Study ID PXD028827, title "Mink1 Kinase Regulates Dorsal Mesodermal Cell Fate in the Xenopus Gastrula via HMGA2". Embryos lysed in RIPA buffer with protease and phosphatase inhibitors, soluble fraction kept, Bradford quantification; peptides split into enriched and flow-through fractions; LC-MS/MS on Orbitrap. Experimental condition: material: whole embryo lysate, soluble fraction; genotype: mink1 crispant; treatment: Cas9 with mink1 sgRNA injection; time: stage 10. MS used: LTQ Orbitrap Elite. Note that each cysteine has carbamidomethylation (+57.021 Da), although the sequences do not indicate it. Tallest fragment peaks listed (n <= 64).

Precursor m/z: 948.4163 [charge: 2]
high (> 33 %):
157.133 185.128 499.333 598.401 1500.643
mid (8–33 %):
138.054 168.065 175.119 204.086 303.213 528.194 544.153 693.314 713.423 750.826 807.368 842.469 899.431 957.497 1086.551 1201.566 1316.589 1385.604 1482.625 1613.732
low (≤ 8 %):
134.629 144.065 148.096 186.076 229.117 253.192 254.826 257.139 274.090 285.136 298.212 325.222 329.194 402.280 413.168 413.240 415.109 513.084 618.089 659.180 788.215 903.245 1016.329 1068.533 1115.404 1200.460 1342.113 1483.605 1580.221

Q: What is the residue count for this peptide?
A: Residues: 16.

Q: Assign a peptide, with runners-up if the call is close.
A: {"AIIDS[+79.9663]DDEDEDVPVKR": 0.99}

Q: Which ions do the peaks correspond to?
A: 499.333 (y4) | 598.401 (y5) | 1500.643 (y13-H3PO4) | 185.128 (b2) | 157.133 (a2) | 750.826 (y13-H3PO4 2+) | 175.119 (y1) | 807.368 (y14-H3PO4 2+) | 842.469 (y7) | 957.497 (y8) | 713.423 (y6) | 899.431 (precursor-H3PO4 2+) | 1613.732 (y14-H3PO4) | 1201.566 (y10) | 1316.589 (y11) | 693.314 (y12-H3PO4 2+) | 1385.604 (y12-H3PO4) | 303.213 (y2) | 298.212 (b3) | 1200.460 (b11-H3PO4) | 325.222 (int(PVK)) | 413.240 (b4) | 1068.533 (y9-H2O) | 402.280 (y3) | 229.117 (int(ID)) | 513.084 (int(DS[+79.9663]DD))

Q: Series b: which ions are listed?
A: b2, b3 and b4.

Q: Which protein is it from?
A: Protein IWS1 homolog (iws1, Q505H7), residues 349 to 364.